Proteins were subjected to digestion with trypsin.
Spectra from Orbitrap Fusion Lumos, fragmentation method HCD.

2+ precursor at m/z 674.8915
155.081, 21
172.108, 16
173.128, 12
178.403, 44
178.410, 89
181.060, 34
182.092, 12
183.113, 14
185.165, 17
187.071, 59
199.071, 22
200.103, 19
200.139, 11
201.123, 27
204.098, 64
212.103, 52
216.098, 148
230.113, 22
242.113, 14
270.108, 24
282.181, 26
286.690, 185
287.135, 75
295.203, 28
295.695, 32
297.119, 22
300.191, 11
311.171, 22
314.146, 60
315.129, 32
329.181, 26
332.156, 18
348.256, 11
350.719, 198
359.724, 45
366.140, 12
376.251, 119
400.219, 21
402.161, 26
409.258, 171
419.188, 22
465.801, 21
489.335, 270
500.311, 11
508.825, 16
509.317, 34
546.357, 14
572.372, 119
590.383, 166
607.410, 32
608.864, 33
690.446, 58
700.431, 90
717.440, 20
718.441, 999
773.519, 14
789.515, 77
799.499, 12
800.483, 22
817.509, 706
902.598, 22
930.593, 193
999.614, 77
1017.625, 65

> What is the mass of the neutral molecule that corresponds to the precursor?
1347.768 Da; that is (m/z − 1.00728) times 2.

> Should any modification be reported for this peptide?
Yes (a TMTpro tag on the N-terminus).

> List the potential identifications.
  (tmtpro)-ALTQVLSQAN [firm]

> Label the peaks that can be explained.
y2 +AN (204.098); y3 +Q (332.156); y4 +S (419.188); b1 +(tmtpro)-A (376.251); b2 +L (489.335); b3 +T (590.383); b4 +Q (718.441); b5 +V (817.509); b6 +L (930.593); b7 +S (1017.625); y2-NH3 (187.071); y3-H2O (314.146); y3-NH3 (315.129); y4-NH3 (402.161); b3-H2O (572.372); b4-H2O (700.431); b5-H2O (799.499); b5-NH3 (800.483); b7-H2O (999.614); a1 (348.256); a4 (690.446); a5 (789.515); a6 (902.598); internal QA-CO (172.108); internal LS-CO (173.128); internal LS-H2O (183.113); internal QA (200.103); internal LS (201.123); internal TQ-H2O (212.103); internal SQ (216.098); internal TQ (230.113); internal VLS-H2O (282.181); internal SQA (287.135); internal VLS (300.191); internal TQV-H2O (311.171); internal TQV (329.181); internal LSQA (400.219)

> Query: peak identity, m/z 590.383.
Identity of m/z 590.383: b3 - the first 3 residues (ALT), charge 1+.

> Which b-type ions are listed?
b1, b2, b3, b4, b5, b6 and b7.

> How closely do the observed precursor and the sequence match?
m/z (calc) = 674.8914; error = +0.1 ppm.

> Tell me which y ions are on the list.
y2, y3 and y4.